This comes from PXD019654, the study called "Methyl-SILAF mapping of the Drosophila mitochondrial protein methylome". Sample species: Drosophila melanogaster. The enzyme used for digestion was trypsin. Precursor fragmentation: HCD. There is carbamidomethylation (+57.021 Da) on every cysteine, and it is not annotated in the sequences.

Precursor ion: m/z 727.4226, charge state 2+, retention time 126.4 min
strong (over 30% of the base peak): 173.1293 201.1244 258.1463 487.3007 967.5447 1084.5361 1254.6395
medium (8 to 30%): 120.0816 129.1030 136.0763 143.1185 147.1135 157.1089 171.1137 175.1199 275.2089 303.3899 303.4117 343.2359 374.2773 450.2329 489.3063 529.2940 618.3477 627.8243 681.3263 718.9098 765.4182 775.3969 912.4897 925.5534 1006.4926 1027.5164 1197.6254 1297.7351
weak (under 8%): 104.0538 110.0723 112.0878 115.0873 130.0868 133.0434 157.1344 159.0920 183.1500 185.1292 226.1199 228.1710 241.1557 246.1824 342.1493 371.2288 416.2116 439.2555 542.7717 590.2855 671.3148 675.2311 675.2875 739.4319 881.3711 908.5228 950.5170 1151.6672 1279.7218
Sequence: RGAMIPLLDLAQR 0.99
PTMs: none; Theoretical neutral mass: 1452.8235 Da; Share of listed intensity explained: 26%; Bonds covered: 7 of 12; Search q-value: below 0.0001; Source protein: GH08937p (ND-24, Q7JYN2); Residues: 96-108; Organism: Drosophila melanogaster; Neutral mass: 1452.831 Da; Residues whose order the peaks leave open: G2-M4, P6-L7, L8-D9, L10-A11
Peak annotations:
175.1199 → y1
487.3007 → y4
925.5534 → y8
1297.7351 → y12
416.2116 → b4
529.2940 → b5
739.4319 → b7
967.5447 → b9
1151.6672 → b11
1279.7218 → b12
157.1089 → y1-H2O
908.5228 → y8-NH3
950.5170 → b9-NH3
718.9098 → parent-NH3²⁺
439.2555 → int PLLD
104.0538 → M immonium
112.0878 → R-NH3 immonium